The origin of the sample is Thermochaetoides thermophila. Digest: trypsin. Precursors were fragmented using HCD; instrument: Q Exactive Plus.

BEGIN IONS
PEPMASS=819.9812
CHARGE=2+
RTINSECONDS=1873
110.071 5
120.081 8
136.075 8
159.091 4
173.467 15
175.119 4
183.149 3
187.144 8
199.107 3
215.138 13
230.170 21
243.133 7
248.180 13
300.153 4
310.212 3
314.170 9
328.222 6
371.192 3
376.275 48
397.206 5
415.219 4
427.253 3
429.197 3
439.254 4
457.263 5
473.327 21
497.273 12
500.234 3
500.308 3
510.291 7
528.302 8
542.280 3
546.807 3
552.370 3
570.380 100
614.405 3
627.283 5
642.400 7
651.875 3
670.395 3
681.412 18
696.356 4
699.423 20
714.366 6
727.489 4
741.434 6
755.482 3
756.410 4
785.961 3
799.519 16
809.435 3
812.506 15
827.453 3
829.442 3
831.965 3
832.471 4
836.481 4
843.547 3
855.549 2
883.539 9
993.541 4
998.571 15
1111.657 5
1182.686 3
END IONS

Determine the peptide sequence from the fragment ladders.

The 2+ precursor ion, m/z 819.9812, has neutral mass 1637.948 Da.

y-ion series, C-terminus onward, starting at 19.018 (water plus a proton):
y1 376.275: +357.257 = K(+229.16)
y2 473.327: +97.052 = P
y3 570.380: +97.053 = P
y4 699.423: +129.043 = E
y5 812.506: +113.083 = L/I
y6 883.539: +71.033 = A
y7 998.571: +115.032 = D
y8 1111.657: +113.086 = L/I
y9 1182.686: +71.029 = A
Gap from the last y ion to MH+: 456.27 = an unresolved gap

Starting from a proton (1.007), the b series reads from the N-terminus:
b2 215.138: +214.131 = possibly L/I + T
b3 328.222: +113.084 = L/I
b4 457.263: +129.041 = E
b5 528.302: +71.039 = A
b7 756.410: +228.108 = possibly D + L/I, or E + V, or M + P
b8 827.453: +71.043 = A

These singly charged ions give only part of the sequence: [214.131 Da]LEALDALEPPK[+229.1629]. Read L as L or I.

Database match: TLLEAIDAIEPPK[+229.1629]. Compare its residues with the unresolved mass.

The gap of 214.131 is TL, calculated 214.132.
The peptide's calculated mass is 1637.944 Da.

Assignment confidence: very high, 99%
Explained peaks: 570.380 -> y3 | 376.275 -> y1 | 230.170 -> whole tag | 473.327 -> y2 | 699.423 -> y4 | 681.412 -> y4-H2O | 812.506 -> y5 | 998.571 -> y7 | 215.138 -> b2 | 314.170 -> LEA internal | 883.539 -> y6 | 187.144 -> a2 | 528.302 -> b5 | 510.291 -> b5-H2O | 243.133 -> LE internal | 328.222 -> b3 | 1111.657 -> y8 | 457.263 -> b4 | 300.153 -> AID internal | 756.410 -> b7 | 439.254 -> b4-H2O | 427.253 -> LLEA internal | 429.197 -> EAID internal | 371.192 -> AIDA internal | 500.308 -> a5 | 1182.686 -> y9 | 809.435 -> b8-H2O | 310.212 -> b3-H2O | 552.370 -> y3-H2O | 827.453 -> b8